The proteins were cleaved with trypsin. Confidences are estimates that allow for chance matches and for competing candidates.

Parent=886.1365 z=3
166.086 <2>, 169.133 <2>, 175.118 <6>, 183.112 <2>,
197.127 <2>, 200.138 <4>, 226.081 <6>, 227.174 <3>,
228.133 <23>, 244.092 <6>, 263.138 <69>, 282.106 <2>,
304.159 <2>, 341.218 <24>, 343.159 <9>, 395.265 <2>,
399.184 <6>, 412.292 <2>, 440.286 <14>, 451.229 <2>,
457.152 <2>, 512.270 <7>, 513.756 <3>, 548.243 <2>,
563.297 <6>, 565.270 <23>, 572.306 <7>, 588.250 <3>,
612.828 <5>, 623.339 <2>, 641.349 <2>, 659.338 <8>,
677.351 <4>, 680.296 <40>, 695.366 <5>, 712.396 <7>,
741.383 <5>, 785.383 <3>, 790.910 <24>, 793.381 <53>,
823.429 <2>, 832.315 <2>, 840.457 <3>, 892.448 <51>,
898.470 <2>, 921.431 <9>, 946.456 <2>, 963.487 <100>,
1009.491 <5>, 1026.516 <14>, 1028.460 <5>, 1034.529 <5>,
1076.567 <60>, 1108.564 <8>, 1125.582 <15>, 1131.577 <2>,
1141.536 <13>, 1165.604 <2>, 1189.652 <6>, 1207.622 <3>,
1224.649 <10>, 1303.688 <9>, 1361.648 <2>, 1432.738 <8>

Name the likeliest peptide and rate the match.
  LNLVSNAQGEVVENLLAVLDNFER, 99%

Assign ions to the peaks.
963.487,y8
1076.567,y9
793.381,y6
892.448,y7
680.296,y5
341.218,b3
228.133,b2
565.270,y4
1125.582,b11
1026.516,b10
440.286,b4
1224.649,b12
343.159,internal-VEN
1303.688,y11
1108.564,b11-17
1432.738,y12
712.396,b7
244.092,internal-EN
175.118,y1
226.081,internal-EN-18
1189.652,y10
1009.491,b10-17
695.366,b7-17
200.138,a2
840.457,b8
1207.622,b12-17
227.174,internal-LL
946.456,y8-17
451.229,y3
412.292,a4
548.243,y4-17
823.429,b8-17
304.159,y2

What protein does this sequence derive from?
GrpE protein homolog (EMB1241, Q9XQC7), residues 185 to 208 (other genes whose proteins hold it: 1).

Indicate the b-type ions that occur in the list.
b2, b3, b4, b7, b8, b10, b11 and b12.